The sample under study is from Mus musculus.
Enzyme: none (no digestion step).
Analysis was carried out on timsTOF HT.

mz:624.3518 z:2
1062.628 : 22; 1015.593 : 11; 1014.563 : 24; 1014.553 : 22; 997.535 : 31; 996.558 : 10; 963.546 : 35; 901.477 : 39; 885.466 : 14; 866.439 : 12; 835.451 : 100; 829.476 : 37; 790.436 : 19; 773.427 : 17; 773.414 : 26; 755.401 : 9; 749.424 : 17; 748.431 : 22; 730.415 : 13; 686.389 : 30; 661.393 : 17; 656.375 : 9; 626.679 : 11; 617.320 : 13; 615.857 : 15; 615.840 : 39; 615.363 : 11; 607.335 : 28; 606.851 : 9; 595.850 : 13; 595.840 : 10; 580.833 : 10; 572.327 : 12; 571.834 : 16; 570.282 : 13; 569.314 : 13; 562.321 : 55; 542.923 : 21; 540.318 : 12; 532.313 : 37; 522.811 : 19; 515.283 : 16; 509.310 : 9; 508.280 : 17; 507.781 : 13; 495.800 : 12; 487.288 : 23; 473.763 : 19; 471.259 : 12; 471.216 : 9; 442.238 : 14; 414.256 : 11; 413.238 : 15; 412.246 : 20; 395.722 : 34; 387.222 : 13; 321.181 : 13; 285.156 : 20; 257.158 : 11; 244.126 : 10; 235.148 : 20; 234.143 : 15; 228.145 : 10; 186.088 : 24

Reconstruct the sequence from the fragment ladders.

At charge 2+, a precursor m/z of 624.3518 gives a neutral mass of 1246.689 Da.

The y-ion series, read from the C-terminus, with a start of 19.018 (water plus a proton):
y2 234.143: +215.125 = a gap consistent with K + S
y? 562.321: +328.178 = an unread stretch
y? 661.393: +99.072 = V
y? 748.431: +87.038 = S
y? 835.451: +87.020 = S
y? 963.546: +128.095 = K
y? 1062.628: +99.082 = V
Gap from the last y ion to MH+: 185.07 = a gap consistent with A + N, or G + Q

Starting from a proton (1.007), the b series reads from the N-terminus:
b2 186.088: +185.081 = a gap consistent with A + N, or G + Q
b3 285.156: +99.068 = V
b? 686.389: +401.233 = an unread stretch
b? 773.414: +87.025 = S
b? 901.477: +128.063 = Q
b? 1014.553: +113.076 = L/I
What is left from the last b ion to MH+ less water: 215.13 = a gap consistent with K + S

These steps get as far as {185.081}VKSSVSQL{215.125}, leaving the gaps open. L is written for L/I.

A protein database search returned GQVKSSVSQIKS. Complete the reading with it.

185.081 Da is GQ, whose residues add up to 185.080.
215.125 Da is KS, whose residues add up to 215.127.
Peptide mass: 1246.688 Da (calculated).

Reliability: 99%
Peak annotations: 835.45 (y8), 562.32 (y5), 901.48 (b9), 615.84 (p-17^2), 963.55 (y9), 997.54 (b10-17), 686.39 (b7), 773.41 (b8), 186.09 (b2), 748.43 (y7), 1014.55 (b10), 1062.63 (y10), 285.16 (b3), 473.76 (y9-17^2), 522.81 (y10-18^2), 508.28 (b10^2 M+1), 661.39 (y6), 571.83 (b11^2), 234.14 (y2), 442.24 (b9-18^2), 569.31 (b6-18), 730.42 (y7-18), 507.78 (b10^2), 570.28 (b6-17), 257.16 (a3), 595.84 (y11^2), 996.56 (b10-18), 755.40 (b8-18)